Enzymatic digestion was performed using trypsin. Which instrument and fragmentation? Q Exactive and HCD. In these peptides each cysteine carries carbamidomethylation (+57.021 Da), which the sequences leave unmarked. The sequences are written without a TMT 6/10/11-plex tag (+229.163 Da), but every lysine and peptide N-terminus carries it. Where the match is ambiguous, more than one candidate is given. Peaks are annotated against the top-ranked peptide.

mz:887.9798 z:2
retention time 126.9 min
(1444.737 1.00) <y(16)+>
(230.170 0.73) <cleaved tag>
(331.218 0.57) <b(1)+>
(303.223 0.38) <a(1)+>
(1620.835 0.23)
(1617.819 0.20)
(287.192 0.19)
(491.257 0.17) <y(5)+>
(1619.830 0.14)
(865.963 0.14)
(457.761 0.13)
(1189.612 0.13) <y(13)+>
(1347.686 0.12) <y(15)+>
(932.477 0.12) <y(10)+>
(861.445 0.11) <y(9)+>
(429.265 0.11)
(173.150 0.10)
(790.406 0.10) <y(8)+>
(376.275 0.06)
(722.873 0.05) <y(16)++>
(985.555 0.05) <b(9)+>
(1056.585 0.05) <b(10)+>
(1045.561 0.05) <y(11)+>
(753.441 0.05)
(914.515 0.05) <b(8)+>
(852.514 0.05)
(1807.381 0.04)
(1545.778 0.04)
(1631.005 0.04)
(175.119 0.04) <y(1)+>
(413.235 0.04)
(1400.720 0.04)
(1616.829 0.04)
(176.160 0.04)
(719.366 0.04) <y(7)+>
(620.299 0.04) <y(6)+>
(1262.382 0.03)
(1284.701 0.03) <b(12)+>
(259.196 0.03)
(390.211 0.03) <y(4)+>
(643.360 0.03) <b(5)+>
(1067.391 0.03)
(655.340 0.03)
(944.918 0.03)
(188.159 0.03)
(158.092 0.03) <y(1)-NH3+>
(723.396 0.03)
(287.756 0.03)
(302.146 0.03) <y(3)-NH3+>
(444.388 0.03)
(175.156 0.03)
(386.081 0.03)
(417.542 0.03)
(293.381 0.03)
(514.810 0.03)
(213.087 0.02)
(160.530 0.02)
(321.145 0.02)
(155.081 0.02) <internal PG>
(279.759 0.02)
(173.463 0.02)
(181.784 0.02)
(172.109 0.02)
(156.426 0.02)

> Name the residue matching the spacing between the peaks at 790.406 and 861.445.
They sit 71.039 apart, and that matches alanine (A) (residue mass 71.037).

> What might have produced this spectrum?
TPGTGSLAAAVETASGR
Confidence: near certain

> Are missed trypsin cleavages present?
Missed sites: 0.